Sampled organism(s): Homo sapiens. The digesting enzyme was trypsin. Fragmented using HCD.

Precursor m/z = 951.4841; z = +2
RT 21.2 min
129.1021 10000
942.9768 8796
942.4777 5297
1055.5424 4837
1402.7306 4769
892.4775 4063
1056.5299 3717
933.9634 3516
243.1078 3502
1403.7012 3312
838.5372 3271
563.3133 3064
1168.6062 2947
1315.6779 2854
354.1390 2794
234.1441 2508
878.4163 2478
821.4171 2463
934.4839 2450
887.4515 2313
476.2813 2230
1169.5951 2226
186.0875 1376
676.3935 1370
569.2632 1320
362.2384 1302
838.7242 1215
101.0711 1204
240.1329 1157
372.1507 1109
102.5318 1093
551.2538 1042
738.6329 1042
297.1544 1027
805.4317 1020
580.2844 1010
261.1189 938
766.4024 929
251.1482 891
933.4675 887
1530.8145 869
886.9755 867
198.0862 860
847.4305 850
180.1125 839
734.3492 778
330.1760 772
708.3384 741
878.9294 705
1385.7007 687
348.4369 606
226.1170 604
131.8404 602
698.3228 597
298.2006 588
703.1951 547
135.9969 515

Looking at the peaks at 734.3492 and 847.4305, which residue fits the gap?
Subtraction gives 113.0813, which matches the residue mass of leucine or isoleucine (L/I) (113.0841).

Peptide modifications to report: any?
Modifications to report: none.

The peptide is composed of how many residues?
Residue count: 17.

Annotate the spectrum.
{"y2 +SK": 234.14, "y3 +K": 362.24, "y4 +N": 476.28, "y5 +S": 563.31, "y6 +L": 676.39, "y7 +E": 805.43, "y8 +S": 892.48, "y9 +Y": 1055.54, "y10 +L": 1168.61, "y11 +F": 1315.68, "y12 +S": 1402.73, "y13 +K": 1530.81, "y16++ +GGQ": 886.98, "b4": 372.15, "b7 +KSF": 734.35, "b8 +L": 847.43, "b16++": 878.42, "y1-H2O": 129.10, "y12-NH3": 1385.70, "y14-NH3++": 821.42, "b4-H2O": 354.14, "b6-H2O": 569.26, "prec-H2O++": 942.48, "prec-NH3++": 942.98, "int. GQ": 186.09, "int. GGQ": 243.11, "int. SNK": 330.18, "imm Q": 101.07}

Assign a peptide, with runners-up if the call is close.
* EGGQKSFLYSELSNKSK: 0.99

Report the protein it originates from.
A-kinase anchor protein 4 (AKAP4, Q5JQC9), residues 295 to 311.

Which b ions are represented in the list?
b4, b7, b8 and b16.

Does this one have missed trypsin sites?
missed=2; after K5 and K15.